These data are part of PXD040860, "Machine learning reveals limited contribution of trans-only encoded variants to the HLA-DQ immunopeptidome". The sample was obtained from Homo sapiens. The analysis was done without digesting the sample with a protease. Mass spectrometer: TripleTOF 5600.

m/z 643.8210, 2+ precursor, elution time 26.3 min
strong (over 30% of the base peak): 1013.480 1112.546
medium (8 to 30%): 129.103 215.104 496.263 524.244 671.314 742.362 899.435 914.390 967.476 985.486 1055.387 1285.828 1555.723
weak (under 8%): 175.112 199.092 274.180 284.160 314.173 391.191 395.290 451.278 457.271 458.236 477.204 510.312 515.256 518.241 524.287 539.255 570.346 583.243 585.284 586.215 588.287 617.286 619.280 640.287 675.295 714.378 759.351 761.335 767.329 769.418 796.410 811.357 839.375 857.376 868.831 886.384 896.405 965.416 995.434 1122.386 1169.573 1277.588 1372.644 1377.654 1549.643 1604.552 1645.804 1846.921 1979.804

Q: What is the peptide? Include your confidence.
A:
1) DTLGHFADGVVGV	0.99

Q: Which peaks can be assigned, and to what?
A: y3 = 274.180; b5 = 524.244; b12 2+ = 585.284; b6 = 671.314; b7 = 742.362; b8-H2O = 839.375; b8 = 857.376; b9-H2O = 896.405; b9 = 914.390; b10 = 1013.480; b11 = 1112.546; b12 = 1169.573

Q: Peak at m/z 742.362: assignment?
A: m/z 742.362 represents b7, namely the first 7 residues (DTLGHFA), charge 1+.

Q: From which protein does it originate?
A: Polypeptide N-acetylgalactosaminyltransferase 2 (GALNT2, Q10471), residues 458 to 470.